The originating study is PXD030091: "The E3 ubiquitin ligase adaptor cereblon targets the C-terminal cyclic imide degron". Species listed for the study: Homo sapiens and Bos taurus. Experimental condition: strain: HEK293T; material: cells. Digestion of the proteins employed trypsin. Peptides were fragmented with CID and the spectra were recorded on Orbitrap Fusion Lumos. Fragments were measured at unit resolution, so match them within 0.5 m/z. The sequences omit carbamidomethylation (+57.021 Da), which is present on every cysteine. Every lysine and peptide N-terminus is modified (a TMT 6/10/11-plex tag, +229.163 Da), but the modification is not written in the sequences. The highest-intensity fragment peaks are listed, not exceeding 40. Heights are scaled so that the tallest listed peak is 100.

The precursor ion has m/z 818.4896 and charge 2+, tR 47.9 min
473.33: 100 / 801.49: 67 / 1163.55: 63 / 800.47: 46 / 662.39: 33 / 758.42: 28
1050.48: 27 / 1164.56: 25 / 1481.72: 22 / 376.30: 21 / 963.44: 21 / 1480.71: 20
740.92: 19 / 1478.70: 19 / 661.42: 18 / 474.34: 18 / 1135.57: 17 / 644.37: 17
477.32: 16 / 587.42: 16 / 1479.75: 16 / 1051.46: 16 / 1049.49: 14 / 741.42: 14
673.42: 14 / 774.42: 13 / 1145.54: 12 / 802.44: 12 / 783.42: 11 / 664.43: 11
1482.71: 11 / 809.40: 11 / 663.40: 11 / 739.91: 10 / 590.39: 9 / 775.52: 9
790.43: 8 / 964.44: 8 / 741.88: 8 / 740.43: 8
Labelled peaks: 376.30 (y1); 473.33 (y2); 673.42 (y4); 802.44 (y5); 1049.49 (y7); 587.42 (b1); 963.44 (b4); 1050.48 (b5); 1163.55 (b6); 1145.54 (b6-H2O); 809.40 (parent-H2O++); 474.34 (y2 13C); 964.44 (b4 13C); 1051.46 (b5 13C); 1164.56 (b6 13C)
ID: KCSESIPK
Match confidence: confident
Elemental formula: C63[13C]12H129N14[15N]3O20S
Error: +0.8 ppm
Cleavages seen: 6 of 7
Precursor neutral mass: 1634.965 Da